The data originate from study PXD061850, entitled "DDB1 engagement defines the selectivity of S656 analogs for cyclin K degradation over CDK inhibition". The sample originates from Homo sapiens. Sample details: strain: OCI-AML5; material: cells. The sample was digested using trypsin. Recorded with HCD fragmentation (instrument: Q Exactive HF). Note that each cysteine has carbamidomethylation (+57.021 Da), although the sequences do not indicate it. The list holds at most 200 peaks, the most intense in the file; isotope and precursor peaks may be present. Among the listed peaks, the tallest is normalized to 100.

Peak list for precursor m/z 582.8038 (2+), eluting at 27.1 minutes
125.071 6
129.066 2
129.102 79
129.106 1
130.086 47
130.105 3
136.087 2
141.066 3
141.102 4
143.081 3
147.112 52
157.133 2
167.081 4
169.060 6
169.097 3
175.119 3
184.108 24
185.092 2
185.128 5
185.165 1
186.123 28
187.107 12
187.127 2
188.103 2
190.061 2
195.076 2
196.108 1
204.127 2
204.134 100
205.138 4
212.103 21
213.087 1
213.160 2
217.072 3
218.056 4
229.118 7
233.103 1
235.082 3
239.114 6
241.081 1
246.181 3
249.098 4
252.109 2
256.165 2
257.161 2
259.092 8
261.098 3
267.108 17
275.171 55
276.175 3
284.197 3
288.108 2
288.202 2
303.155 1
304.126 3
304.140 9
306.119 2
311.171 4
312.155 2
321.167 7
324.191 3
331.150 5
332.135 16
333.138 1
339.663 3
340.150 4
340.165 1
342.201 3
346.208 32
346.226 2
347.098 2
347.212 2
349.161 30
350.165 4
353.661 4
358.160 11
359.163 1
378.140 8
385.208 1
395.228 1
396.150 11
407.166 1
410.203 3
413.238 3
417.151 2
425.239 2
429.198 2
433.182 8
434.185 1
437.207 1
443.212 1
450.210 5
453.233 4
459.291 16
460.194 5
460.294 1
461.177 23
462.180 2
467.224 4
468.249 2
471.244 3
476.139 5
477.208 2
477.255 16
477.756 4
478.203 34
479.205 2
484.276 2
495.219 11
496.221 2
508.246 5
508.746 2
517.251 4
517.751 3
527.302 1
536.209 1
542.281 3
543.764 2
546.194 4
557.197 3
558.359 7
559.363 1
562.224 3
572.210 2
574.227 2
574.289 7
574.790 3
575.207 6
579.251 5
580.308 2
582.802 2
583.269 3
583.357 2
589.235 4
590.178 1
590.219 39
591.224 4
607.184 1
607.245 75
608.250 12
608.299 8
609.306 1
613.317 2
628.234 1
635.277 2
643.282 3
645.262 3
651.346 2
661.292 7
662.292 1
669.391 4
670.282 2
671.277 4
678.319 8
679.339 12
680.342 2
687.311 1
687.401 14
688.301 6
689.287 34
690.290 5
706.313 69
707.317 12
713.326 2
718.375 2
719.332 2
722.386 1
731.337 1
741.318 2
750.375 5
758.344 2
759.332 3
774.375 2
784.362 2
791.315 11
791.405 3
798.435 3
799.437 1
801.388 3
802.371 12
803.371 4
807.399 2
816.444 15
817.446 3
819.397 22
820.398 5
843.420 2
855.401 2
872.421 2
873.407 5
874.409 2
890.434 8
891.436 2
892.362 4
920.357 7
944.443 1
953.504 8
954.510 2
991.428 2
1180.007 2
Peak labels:
ion	m/z
y1 +K	147.112
y2 +G	204.134
y3 +A	275.171
y4 +A	346.208
y5 +L	459.291
y6 +V	558.359
y7 +E	687.401
y8 +E	816.444
y9 +H	953.504
y9²⁺	477.255
b2 +(+26.02)-AN	212.103
b3 +H	349.161
b4 +E	478.203
b5 +E	607.245
b5²⁺	304.126
b6 +V	706.313
b6²⁺	353.661
b7 +L	819.397
b7²⁺	410.203
b8 +A	890.434
y1-H2O	129.102
y1-NH3	130.086
y2-H2O	186.123
y2-NH3	187.107
y3-H2O	257.161
y7-H2O	669.391
y8-H2O	798.435
y9-H2O²⁺	468.249
b2-NH3	195.076
b3-H2O	331.150
b3-NH3	332.135
b4-H2O	460.194
b4-NH3	461.177
b5-H2O	589.235
b5-NH3	590.219
b6-H2O	688.301
b6-NH3	689.287
b7-H2O	801.388
b7-NH3	802.371
b8-H2O	872.421
b8-NH3	873.407
b8-NH3²⁺	437.207
b9-NH3	944.443
a2	184.108
a3	321.167
a4	450.210
a5	579.251
a6	678.319
a7	791.405
parent-NH3²⁺	574.289
parent²⁺	582.802
internal AG	129.066
internal AA	143.081
internal LA-CO	157.133
internal LA	185.128
internal VL-CO	185.165
internal VL	213.160
internal EV	229.118
internal HE-CO	239.114
internal EE-H2O	241.081
internal HE-H2O	249.098
internal NH	252.109
internal LAA	256.165
internal EE	259.092
internal HE	267.108
internal VLA	284.197
internal EVL-H2O	324.191
internal EEV-H2O	340.150
internal EVL	342.201
internal EEV	358.160
internal HEE-H2O	378.140
internal HEE	396.150
internal EVLA	413.238
internal EEVL	471.244
internal HEEV	495.219
y1-H2O isotope	130.105
y2-H2O isotope	187.127
y2 isotope	205.138
y3 isotope	276.175
b3-NH3 isotope	333.138
y4 isotope	347.212
b3 isotope	350.165
internal EEV isotope	359.163
y5 isotope	460.294
b4-NH3 isotope	462.180
y9²⁺ isotope	477.756
b4 isotope	479.205
internal HEEV isotope	496.221
y6 isotope	559.363
parent-NH3²⁺ isotope	574.790
b5-NH3 isotope	591.224
b5 isotope	608.250
b6-NH3 isotope	690.290
b6 isotope	707.317
y8-H2O isotope	799.437
b7-NH3 isotope	803.371
y8 isotope	817.446
b7 isotope	820.398
b8-NH3 isotope	874.409
b8 isotope	891.436
y9 isotope	954.510
First choice: (+26.02)-ANHEEVLAAGK
Chance of being right: 90%
Mass error: -0.4 ppm; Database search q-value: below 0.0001